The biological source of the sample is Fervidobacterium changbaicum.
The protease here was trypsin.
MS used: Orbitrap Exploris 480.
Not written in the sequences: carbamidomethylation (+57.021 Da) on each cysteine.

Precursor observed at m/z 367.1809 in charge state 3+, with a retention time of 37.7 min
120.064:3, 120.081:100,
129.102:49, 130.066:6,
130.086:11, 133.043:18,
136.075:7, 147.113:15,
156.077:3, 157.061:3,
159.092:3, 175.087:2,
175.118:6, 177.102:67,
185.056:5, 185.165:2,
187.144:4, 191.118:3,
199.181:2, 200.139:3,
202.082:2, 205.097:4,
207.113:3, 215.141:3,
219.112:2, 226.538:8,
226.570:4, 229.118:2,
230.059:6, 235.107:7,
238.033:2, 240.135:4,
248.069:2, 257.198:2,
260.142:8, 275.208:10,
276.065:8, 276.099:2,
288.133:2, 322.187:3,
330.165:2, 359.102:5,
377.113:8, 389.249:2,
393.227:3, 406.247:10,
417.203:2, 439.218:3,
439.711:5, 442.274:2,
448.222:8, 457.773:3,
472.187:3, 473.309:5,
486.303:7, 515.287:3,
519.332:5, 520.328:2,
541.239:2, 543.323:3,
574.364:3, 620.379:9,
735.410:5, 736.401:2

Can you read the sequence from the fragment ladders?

The precursor at m/z 367.1809 with charge 3+ has a neutral mass of 1098.521 Da.

y fragments, read from the C-terminus, starting with one water and one proton (19.018):
y1 147.113: +128.095 = K
y2 275.208: +128.095 = K
y3 406.247: +131.039 = M
y4 519.332: +113.085 = L/I
y5 620.379: +101.047 = T
y6 735.410: +115.031 = D
Difference between MH+ and the last y ion: 364.12 = a gap, not read here

So far the sequence reads [gap 364.12]DTLMKK, with masses in place of the unread parts. Read L as L or I.

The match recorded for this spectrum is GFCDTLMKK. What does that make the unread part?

364.12: GFC[Carbamidomethyl], 364.121 by calculation
Peptide mass: 1098.520 Da (calculated).

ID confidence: very high
Fragment annotation:
| m/z | ion |
|---|---|
| 120.08 | imm. F |
| 129.10 | y1-H2O |
| 130.09 | y1-NH3 |
| 133.04 | imm. C(cam) |
| 147.11 | y1 |
| 177.10 | a2 |
| 187.14 | int(TL-CO) |
| 205.10 | b2 |
| 215.14 | int(TL) |
| 248.07 | int(CD-CO) |
| 257.20 | y2-H2O |
| 260.14 | int(MK) |
| 275.21 | y2 |
| 276.07 | int(CD) |
| 330.17 | int(DTL) |
| 359.10 | int(CDT-H2O) |
| 377.11 | int(CDT) |
| 406.25 | y3 |
| 439.22 | y7-H2O(2+) |
| 439.71 | y7-NH3(2+) |
| 448.22 | y7(2+) |
| 519.33 | y4 |
| 620.38 | y5 |
| 735.41 | y6 |